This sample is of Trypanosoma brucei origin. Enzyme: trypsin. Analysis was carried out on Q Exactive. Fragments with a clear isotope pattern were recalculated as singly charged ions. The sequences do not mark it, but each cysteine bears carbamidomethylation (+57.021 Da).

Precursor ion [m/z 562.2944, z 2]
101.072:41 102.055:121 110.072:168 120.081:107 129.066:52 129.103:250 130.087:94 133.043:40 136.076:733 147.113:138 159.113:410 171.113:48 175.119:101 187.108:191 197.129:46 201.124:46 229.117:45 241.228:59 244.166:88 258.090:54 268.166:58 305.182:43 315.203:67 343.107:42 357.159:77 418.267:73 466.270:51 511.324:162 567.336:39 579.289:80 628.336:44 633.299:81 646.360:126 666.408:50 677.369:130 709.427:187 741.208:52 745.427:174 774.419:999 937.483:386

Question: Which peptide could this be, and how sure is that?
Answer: SVYPCVLGTK
Confidence: 0.99

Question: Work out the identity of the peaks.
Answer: y1-H2O = 129.10, y1-NH3 = 130.09, immonium C(cam) = 133.04, immonium Y = 136.08, y1 = 147.11, a2 = 159.11, int LG = 171.11, b2 = 187.11, int PC = 258.09, y3 = 305.18, int PCV = 357.16, y4 = 418.27, y6 = 677.37, y7 = 774.42, y8 = 937.48

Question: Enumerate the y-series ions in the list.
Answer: y1, y3, y4, y6, y7 and y8.